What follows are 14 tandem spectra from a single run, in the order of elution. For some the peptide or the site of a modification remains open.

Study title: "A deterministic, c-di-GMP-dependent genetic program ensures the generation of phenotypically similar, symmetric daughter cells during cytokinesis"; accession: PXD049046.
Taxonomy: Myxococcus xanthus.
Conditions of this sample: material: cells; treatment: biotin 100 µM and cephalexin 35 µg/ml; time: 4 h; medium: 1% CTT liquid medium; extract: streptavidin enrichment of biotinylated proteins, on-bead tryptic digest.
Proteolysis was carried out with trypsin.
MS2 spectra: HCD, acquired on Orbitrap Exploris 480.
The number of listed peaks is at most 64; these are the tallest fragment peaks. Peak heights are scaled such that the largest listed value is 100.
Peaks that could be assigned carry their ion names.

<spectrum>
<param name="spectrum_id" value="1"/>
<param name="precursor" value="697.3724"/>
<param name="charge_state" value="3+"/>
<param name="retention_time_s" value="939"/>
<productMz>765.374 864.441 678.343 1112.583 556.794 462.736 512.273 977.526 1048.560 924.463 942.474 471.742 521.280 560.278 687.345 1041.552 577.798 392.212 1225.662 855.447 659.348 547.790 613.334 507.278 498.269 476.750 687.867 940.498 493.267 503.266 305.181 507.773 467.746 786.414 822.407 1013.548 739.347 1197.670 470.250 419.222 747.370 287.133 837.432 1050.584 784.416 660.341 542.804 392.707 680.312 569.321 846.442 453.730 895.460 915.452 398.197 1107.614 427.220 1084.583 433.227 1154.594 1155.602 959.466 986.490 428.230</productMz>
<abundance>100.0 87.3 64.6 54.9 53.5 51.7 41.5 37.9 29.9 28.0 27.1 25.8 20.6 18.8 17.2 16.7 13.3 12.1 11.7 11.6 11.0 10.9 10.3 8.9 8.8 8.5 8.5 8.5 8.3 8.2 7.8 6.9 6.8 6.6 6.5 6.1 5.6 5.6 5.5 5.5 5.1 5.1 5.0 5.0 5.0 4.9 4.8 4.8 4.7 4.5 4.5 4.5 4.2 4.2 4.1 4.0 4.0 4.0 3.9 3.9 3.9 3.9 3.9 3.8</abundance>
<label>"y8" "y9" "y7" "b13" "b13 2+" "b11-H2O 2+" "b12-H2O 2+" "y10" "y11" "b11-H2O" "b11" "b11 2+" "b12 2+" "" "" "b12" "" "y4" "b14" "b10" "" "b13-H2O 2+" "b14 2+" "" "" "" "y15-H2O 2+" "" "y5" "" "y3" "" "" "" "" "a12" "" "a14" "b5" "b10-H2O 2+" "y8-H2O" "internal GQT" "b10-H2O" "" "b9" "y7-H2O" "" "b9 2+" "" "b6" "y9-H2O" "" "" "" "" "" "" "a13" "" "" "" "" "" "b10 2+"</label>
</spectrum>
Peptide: AGANRVGASASVAIVSGQTSSAK with an M+1 precursor
Assignment confidence: 99%
Matched intensity: 80% | Protein match: Deoxyribose-phosphate aldolase (deoC, Q1D0G6) | Protein's organism: Myxococcus xanthus

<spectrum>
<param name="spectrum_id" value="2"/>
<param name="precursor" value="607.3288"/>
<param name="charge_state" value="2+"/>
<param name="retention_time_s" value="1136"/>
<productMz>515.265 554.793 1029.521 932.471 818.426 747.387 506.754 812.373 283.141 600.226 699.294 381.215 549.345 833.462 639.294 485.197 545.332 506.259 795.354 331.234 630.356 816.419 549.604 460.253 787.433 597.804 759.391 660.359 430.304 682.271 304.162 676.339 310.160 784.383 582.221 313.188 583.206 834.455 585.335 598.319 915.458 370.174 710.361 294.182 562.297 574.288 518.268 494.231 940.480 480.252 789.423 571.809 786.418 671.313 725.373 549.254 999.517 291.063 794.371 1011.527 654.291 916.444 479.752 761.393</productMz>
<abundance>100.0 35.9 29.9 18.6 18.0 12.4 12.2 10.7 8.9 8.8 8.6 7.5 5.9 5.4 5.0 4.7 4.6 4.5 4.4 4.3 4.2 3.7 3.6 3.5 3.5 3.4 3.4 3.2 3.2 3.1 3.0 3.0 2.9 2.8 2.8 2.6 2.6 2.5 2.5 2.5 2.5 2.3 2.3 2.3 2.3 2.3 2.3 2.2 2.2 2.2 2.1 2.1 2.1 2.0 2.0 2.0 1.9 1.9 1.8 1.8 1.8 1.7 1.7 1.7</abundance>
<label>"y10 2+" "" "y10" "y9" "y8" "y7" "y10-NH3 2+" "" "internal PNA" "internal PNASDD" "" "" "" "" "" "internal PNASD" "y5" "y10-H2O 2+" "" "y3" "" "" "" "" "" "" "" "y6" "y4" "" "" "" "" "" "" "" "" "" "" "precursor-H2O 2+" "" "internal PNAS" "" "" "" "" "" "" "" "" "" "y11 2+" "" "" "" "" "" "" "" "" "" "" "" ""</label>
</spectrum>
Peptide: ALPNASDDVLKA
Assignment confidence: 90%
Matched intensity: 57% | Protein match: Uncharacterized protein (MXAN_6152, Q1CZ90) | Protein's organism: Myxococcus xanthus

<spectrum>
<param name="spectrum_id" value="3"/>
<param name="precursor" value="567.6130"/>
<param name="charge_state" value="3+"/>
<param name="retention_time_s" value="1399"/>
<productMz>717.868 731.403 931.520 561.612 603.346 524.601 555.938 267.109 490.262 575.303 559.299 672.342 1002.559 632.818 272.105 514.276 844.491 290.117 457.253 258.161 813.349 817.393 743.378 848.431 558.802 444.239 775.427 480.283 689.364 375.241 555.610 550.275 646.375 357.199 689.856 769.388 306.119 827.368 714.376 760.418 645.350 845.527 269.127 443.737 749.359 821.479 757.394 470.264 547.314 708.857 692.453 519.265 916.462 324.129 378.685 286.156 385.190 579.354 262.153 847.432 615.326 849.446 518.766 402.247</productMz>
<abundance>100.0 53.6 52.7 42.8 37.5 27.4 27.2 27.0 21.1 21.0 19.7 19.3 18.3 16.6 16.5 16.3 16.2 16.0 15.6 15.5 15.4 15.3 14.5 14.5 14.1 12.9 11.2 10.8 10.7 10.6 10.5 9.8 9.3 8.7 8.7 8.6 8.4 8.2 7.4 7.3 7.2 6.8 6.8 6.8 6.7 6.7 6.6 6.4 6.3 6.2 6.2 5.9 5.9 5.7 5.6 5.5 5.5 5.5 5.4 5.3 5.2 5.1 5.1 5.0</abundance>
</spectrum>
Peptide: none found

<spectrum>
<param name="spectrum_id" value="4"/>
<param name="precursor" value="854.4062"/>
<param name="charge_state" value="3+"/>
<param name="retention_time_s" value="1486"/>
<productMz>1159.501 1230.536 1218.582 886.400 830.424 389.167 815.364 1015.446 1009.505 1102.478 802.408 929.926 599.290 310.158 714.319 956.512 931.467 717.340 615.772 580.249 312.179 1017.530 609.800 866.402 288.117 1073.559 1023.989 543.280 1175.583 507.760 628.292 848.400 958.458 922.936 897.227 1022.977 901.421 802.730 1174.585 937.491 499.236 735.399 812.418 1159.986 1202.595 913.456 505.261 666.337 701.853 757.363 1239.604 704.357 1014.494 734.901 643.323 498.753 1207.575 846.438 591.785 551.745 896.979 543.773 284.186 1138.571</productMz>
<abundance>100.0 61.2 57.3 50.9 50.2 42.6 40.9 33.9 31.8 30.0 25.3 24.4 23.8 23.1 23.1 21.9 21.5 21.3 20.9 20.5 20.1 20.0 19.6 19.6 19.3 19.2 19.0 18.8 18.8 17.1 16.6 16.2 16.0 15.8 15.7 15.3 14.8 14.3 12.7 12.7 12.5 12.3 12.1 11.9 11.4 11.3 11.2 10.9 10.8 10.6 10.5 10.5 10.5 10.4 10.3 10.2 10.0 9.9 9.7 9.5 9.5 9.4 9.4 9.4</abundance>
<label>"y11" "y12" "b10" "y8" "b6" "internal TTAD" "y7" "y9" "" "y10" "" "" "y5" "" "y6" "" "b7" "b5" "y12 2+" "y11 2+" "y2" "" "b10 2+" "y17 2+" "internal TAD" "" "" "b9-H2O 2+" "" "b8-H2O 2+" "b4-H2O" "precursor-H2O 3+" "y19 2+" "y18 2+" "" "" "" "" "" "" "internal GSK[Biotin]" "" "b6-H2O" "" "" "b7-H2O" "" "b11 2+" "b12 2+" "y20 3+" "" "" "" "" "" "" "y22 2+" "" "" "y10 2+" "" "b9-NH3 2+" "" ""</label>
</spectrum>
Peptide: FGSK[Biotin]AITTADIAGSEATDSAEHR
Assignment confidence: 30%
Close rivals: none of these, probability 70%

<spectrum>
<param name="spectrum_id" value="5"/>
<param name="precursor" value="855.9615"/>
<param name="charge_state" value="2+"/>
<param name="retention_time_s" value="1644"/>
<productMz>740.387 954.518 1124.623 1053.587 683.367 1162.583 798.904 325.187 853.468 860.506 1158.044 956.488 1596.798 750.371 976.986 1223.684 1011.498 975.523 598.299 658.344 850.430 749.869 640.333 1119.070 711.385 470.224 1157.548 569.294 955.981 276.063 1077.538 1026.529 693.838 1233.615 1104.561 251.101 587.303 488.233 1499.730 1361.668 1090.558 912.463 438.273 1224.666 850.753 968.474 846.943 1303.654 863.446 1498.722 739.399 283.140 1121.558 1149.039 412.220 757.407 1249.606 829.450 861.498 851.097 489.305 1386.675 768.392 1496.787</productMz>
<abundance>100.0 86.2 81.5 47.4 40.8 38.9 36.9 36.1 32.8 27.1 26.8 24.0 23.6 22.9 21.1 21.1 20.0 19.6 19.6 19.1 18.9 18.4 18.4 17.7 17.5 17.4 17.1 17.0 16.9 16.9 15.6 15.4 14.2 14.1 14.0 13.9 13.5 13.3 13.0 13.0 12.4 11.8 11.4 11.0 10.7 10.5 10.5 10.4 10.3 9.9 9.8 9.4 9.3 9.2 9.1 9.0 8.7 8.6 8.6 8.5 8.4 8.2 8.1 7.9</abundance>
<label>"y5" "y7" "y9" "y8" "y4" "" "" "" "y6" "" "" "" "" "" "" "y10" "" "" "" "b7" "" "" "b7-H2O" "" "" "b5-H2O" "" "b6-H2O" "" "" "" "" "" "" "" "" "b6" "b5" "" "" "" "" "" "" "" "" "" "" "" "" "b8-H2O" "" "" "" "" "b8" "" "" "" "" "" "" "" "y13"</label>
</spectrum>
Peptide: TLSDAVAVTLGPK[Biotin]GR
Assignment confidence: 90%
Matched intensity: 41% | Protein match: Chaperonin GroEL 1 (groEL1, Q1D3Y5) | Protein's organism: Myxococcus xanthus

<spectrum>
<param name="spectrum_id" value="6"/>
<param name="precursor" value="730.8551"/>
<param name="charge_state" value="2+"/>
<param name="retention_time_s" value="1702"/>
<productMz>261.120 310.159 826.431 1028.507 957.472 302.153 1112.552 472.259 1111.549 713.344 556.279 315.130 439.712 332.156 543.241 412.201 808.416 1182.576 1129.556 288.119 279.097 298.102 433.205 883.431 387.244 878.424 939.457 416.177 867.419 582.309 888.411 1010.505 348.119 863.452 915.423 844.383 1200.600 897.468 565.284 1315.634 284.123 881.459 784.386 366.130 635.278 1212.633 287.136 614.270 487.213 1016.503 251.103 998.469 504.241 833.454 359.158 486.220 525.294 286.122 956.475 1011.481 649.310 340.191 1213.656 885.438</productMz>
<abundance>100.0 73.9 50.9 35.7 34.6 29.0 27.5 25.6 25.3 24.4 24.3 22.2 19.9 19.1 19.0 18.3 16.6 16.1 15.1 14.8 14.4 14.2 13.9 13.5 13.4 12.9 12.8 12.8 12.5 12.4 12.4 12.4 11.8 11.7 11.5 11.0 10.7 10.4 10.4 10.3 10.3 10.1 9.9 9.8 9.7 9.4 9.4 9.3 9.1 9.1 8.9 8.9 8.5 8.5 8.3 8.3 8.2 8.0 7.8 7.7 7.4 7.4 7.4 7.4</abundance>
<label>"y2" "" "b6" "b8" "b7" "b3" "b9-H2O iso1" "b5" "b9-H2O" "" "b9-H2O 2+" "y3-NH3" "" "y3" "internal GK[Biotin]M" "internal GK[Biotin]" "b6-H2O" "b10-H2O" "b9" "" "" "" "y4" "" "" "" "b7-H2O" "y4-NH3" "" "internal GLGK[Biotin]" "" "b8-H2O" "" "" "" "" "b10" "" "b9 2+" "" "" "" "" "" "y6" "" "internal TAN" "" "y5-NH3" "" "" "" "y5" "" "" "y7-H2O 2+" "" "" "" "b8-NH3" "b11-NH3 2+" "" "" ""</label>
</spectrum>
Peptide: LMGLGK[Biotin]MATANQ
Assignment confidence: 90%
Matched intensity: 59% | Protein match: Translation initiation factor IF-2 (infB, Q1DAM6) | Protein's organism: Myxococcus xanthus

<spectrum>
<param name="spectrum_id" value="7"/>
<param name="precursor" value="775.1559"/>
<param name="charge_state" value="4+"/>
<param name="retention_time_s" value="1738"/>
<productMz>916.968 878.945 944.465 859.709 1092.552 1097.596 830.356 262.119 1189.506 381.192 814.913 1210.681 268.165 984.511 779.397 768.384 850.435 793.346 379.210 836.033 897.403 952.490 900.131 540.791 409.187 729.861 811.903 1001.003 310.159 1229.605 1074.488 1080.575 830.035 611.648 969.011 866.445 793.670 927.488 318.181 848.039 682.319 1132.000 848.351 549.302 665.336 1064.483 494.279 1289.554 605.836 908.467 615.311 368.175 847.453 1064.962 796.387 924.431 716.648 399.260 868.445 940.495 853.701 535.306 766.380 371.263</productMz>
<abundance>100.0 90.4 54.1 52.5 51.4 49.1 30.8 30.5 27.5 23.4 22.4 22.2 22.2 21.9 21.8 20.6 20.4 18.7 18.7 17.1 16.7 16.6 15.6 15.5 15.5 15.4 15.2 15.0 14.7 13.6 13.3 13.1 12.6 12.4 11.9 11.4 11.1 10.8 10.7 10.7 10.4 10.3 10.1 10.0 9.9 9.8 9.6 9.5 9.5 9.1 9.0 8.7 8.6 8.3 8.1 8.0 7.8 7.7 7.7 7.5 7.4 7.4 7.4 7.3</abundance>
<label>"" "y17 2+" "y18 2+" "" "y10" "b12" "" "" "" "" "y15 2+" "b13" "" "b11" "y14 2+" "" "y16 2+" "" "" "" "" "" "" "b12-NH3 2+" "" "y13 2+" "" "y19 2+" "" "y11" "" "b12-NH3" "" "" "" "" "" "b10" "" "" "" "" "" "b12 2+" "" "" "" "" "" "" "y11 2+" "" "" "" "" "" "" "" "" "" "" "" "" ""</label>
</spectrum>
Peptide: KLAIQGGSN[Deamidated]GGLLMGAAVTQHPEMYGAVVAR
Assignment confidence: 85%
Close rivals: none of these, probability 15%
Matched intensity: 38%

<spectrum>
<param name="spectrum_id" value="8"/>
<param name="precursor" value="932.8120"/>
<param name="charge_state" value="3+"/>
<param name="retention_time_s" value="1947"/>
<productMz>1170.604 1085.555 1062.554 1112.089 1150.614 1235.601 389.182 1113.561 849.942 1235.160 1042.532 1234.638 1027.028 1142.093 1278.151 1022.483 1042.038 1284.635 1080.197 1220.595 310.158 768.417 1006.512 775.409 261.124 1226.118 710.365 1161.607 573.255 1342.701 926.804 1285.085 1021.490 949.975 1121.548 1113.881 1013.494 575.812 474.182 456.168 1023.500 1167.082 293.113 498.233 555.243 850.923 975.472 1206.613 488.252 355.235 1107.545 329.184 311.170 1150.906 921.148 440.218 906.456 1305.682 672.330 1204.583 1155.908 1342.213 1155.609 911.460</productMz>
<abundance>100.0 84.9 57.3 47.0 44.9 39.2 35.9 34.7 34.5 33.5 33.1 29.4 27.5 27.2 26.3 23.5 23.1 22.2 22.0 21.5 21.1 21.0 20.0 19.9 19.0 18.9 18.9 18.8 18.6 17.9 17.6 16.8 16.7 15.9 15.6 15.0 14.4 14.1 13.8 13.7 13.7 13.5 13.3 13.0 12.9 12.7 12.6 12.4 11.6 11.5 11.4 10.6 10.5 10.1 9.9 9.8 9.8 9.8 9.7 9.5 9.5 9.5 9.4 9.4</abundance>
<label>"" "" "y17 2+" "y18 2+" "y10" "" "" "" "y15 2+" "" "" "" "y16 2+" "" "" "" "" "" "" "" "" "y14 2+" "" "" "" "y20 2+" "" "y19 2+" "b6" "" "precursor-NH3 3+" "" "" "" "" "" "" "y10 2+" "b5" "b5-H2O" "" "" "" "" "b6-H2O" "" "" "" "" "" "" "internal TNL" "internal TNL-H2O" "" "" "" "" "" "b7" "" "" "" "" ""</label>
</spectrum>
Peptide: DAGTEVVAK[Biotin]YGTNLPHETVEAVLR with an M+1 precursor
Assignment confidence: 40%
Close rivals: none of these, probability 60%

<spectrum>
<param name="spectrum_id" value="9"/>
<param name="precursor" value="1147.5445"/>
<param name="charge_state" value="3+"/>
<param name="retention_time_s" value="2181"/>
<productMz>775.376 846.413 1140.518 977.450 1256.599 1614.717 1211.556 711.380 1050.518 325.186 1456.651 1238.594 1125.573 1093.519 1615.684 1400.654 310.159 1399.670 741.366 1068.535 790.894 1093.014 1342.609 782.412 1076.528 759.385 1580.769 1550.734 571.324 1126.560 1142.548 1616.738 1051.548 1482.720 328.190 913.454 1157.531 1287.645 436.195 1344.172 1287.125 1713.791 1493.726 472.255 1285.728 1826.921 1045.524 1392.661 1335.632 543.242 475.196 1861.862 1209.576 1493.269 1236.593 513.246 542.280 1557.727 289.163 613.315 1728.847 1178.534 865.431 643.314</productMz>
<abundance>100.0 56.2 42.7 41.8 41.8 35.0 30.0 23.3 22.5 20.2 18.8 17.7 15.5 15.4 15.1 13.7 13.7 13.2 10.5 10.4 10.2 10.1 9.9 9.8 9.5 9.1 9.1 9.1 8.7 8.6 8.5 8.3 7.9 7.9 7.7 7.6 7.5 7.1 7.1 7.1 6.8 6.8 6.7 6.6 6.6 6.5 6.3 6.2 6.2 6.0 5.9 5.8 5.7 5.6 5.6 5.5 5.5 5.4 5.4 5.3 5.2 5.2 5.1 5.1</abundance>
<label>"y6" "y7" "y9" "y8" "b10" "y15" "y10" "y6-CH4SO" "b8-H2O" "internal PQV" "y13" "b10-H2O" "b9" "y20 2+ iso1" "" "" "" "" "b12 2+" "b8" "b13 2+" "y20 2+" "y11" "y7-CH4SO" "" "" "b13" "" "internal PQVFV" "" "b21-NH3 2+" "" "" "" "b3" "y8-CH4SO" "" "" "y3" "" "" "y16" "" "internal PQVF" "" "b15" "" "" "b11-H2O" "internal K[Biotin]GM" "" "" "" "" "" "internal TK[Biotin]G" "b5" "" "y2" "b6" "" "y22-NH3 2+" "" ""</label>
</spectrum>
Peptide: VVEVDATK[Biotin]GMPQVFVGTGGMAYMAPELM[Oxidation]NR
Assignment confidence: 85%
Close rivals: none of these, probability 15%
Matched intensity: 75%

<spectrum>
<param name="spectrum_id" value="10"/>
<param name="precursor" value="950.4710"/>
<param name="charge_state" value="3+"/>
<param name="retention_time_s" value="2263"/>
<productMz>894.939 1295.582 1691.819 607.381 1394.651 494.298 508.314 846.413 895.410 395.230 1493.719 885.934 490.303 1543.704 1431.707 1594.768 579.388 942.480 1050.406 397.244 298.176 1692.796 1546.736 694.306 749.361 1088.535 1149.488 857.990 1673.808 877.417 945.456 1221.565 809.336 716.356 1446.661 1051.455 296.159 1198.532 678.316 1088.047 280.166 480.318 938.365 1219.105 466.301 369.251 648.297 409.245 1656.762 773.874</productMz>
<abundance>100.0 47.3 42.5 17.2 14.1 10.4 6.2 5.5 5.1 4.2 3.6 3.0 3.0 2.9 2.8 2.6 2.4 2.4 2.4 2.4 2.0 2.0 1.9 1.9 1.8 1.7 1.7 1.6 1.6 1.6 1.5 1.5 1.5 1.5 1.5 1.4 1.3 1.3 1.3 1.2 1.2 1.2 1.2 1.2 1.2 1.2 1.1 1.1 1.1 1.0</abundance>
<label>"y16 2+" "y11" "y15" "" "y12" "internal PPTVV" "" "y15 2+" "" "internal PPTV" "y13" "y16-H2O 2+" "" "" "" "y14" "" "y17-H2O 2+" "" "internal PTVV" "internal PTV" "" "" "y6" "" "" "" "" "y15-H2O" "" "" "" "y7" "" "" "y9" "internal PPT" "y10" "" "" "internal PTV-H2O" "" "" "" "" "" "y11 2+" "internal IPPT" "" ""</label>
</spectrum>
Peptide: HVAGSQDPRIPPTVVPFLEDMSDDVK
Assignment confidence: 90%
Matched intensity: 78% | Protein match: HEAT repeat domain-containing protein (Q8KRC8) | Protein's organism: Myxococcus xanthus

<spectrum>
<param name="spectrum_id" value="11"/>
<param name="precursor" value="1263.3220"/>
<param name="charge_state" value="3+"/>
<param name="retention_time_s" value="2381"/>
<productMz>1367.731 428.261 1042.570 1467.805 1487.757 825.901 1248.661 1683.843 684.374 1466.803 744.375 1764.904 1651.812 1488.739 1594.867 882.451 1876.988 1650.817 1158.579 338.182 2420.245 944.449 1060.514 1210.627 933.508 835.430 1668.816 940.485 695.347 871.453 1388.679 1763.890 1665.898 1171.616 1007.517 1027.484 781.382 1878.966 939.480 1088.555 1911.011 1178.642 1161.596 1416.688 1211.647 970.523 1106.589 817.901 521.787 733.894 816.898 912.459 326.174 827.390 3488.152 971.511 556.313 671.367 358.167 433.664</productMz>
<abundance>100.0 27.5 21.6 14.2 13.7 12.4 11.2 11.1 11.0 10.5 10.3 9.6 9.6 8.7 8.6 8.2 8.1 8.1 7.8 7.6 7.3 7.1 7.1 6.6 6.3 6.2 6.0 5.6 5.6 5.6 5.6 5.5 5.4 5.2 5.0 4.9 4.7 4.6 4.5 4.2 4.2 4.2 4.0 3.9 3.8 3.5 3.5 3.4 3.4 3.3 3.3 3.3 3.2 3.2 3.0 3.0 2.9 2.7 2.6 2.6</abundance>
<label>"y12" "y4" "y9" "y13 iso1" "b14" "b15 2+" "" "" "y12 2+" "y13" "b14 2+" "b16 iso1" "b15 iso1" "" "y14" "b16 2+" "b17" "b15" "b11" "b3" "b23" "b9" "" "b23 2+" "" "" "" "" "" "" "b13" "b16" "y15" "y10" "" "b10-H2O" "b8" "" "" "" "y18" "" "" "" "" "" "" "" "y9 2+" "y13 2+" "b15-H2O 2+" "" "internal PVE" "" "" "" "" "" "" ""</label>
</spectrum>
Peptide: THVIGGSEYTITEVYLLGSTAQVPVEPFEQIPGVR with an M+1 precursor
Assignment confidence: 90%
Matched intensity: 72%

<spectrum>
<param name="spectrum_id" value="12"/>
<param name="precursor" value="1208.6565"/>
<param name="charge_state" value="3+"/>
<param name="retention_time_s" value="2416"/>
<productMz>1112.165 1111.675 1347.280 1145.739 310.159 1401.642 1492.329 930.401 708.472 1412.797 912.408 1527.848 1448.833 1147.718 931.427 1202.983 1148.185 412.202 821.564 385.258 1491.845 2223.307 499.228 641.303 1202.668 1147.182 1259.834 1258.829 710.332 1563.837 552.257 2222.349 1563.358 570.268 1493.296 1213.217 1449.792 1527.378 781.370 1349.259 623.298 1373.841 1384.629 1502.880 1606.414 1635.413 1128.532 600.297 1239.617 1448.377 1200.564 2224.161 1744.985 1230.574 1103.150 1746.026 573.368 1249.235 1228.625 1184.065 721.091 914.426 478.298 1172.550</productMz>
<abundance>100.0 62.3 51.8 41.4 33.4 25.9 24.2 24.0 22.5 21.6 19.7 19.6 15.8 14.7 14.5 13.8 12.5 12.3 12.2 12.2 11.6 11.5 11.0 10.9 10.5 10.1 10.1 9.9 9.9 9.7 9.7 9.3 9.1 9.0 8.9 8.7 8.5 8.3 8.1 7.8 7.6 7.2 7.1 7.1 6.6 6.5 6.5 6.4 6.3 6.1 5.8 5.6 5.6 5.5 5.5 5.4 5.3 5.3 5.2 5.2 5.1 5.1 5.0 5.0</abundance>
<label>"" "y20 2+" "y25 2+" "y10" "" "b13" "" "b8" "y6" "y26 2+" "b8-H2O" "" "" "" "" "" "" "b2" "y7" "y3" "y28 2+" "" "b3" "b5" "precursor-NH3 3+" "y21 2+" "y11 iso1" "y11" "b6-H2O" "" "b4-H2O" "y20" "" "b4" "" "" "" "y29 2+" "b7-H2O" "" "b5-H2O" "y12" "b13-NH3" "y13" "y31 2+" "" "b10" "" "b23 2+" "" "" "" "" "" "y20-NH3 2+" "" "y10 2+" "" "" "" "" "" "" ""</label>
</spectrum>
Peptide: K[Biotin]GSAASAMPTAMAPPGLINKEDIPQVLPILPLR with an M+1 precursor
Assignment confidence: 90%
Matched intensity: 56%

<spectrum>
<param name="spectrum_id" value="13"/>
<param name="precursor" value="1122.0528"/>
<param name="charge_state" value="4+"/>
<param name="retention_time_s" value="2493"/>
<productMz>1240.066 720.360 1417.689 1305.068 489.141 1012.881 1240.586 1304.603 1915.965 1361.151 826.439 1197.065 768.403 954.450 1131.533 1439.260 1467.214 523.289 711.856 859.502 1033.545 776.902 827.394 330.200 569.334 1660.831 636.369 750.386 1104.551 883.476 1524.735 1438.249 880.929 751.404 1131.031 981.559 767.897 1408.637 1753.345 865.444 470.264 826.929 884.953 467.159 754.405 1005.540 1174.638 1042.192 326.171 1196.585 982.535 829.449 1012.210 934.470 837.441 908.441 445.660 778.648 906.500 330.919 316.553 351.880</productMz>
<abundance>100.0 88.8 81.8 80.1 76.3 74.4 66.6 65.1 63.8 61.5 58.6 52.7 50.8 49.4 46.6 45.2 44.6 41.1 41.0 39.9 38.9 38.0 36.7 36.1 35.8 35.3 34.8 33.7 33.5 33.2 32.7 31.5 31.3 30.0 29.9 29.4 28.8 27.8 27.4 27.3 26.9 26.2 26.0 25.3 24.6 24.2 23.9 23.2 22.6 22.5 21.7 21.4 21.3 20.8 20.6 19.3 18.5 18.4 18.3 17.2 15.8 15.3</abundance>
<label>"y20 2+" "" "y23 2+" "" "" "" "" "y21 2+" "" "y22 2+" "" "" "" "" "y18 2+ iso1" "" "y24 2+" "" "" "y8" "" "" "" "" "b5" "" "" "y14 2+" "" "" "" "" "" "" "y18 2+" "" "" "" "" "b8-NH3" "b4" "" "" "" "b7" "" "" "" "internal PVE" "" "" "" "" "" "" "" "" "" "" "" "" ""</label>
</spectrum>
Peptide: IEVQVGQQVNAGDTLVILESMK[Biotin]MEM[Oxidation]PVEAEDGGTVKEIR
Assignment confidence: 20%
Close rivals: IEVQVGQQVNAGDTLVILESMK[Biotin]M[Oxidation]EMPVEAEDGGTVKEIR, probability 15%; none of these, probability 65%

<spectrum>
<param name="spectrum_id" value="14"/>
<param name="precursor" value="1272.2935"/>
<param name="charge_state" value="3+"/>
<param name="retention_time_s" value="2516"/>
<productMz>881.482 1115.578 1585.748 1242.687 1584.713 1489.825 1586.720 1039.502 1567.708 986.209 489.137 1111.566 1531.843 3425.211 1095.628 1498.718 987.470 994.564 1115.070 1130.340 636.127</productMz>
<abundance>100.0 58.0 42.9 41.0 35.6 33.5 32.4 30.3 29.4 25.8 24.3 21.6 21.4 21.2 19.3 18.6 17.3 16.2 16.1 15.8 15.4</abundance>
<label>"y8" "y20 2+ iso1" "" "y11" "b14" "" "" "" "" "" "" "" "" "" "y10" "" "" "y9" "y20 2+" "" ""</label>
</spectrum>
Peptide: EFVELHGGEIWAESPPDTGC[Carbamidomethyl]IFVFTLPLAQEAPR with an M+2 precursor
Assignment confidence: 60%
Close rivals: none of these, probability 40%